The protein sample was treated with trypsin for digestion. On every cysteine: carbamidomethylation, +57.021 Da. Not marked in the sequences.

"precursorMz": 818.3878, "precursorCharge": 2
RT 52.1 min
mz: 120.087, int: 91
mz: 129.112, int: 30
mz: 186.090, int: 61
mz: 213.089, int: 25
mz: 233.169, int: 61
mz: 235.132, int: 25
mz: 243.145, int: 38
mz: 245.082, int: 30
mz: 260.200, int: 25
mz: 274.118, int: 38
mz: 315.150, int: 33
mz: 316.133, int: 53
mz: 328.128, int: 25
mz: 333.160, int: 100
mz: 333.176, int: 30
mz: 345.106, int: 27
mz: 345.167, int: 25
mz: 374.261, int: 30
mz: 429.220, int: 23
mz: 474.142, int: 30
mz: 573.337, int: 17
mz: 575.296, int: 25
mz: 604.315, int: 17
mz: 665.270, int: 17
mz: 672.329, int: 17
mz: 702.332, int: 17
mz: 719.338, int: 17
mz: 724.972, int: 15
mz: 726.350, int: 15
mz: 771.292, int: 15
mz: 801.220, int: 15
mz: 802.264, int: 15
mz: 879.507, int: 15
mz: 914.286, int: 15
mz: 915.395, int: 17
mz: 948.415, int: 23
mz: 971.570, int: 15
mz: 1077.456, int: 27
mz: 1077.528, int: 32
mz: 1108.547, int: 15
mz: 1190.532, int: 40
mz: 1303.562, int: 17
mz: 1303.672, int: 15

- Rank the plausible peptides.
  1. NAFILENDDETNLK (prob. 99%)

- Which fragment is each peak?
  260.200 [y2], 604.315 [y5], 719.338 [y6], 948.415 [y8], 1077.456 [y9], 1190.532 [y10], 1303.672 [y11], 186.090 [b2], 333.160 [b3], 702.332 [y6-NH3], 315.150 [b3-H2O], 316.133 [b3-NH3], 429.220 [b4-NH3], 474.142 [int ENDD]

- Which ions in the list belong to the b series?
  b2 and b3.

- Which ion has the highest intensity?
  Identity of m/z 333.160: b3 - the first 3 residues (NAF), charge 1+.

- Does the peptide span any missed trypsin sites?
  Zero.